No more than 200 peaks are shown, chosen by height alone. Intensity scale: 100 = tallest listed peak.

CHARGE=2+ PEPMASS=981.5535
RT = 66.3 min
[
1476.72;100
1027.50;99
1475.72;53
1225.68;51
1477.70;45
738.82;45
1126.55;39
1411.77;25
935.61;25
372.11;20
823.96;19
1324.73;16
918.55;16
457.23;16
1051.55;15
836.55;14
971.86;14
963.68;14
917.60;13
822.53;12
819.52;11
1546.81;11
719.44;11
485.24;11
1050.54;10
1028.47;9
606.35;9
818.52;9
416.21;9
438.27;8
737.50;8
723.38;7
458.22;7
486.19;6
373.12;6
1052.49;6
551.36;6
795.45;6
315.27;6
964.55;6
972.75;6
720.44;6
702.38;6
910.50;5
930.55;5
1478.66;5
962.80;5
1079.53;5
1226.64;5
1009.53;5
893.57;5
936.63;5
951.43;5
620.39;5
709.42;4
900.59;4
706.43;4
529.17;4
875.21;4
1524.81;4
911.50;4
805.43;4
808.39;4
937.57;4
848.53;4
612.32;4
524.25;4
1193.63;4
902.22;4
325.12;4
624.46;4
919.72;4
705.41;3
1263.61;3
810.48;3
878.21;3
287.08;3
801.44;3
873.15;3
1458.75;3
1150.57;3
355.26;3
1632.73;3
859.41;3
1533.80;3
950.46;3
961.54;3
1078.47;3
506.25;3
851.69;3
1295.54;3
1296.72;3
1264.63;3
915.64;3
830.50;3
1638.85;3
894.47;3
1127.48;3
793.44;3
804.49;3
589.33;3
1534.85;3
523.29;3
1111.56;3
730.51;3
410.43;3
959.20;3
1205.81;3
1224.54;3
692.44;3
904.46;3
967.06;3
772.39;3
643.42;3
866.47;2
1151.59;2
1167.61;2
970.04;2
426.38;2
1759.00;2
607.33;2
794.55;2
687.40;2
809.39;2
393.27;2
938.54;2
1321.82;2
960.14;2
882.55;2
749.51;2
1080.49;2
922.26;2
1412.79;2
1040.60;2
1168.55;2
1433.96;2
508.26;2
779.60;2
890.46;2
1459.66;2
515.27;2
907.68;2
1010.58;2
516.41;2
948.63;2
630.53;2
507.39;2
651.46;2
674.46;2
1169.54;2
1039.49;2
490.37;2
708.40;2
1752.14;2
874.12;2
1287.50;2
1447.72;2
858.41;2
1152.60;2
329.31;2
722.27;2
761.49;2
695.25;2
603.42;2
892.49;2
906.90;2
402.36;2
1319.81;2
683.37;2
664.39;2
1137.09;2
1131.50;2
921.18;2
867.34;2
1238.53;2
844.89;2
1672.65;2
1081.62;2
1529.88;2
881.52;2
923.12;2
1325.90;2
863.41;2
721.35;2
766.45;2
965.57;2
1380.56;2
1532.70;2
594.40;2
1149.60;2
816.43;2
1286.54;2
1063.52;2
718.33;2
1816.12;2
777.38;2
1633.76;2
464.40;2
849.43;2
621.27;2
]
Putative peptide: LPLNLSVVVPASENLPDGK (confidence 99%)
Chemical formula: C88H148N22O28; Calculated mass: 1961.0833 Da; Precursor mass error: +4.6 ppm; Intensity explained: 35%; Cleavages seen: 13 of 18; Neutral mass: 1961.092 Da
Peak annotations:
  416.21 y4
  643.42 y6
  772.39 y7
  859.41 y8
  930.55 y9
  1027.50 y10
  1126.55 y11
  1225.68 y12
  1324.73 y13
  1411.77 y14
  1524.81 y15
  1638.85 y16
  438.27 b4
  551.36 b5
  737.50 b7
  836.55 b8
  935.61 b9
  1319.81 b13
  1546.81 b15
  1759.00 b17
  1009.53 y10-H2O
  620.39 b6-H2O
  719.44 b7-H2O
  818.52 b8-H2O
  819.52 b8-NH3
  917.60 b9-H2O
  918.55 b9-NH3
  621.27 b6-H2O isotope
  919.72 b9-NH3 isotope
  936.63 b9 isotope
  1028.47 y10 isotope
  1127.48 y11 isotope
  1226.64 y12 isotope
  1325.90 y13 isotope
  1412.79 y14 isotope

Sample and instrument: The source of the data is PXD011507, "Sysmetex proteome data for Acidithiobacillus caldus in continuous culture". Origin (species): Acidithiobacillus caldus. Reference proteome of the acidophilic sulfur-oxidising bacterium Acidithiobacillus caldus grown axenically in continuous culture, part of a biomining project studying planktonic and biofilm cells of single and mixed acidophile cultures on chalcopyrite. Experimental condition: strain: DSM 8584; genome: GCF_000175575.2; setting: axenic continuous culture, 38 °C; medium: Mackintosh basal salt medium with 5 mM potassium tetrathionate, pH 2.0. Digestion: trypsin. Which instrument and fragmentation? LTQ Orbitrap Elite and CID. Fragments were measured at unit resolution, so match them within 0.5 m/z.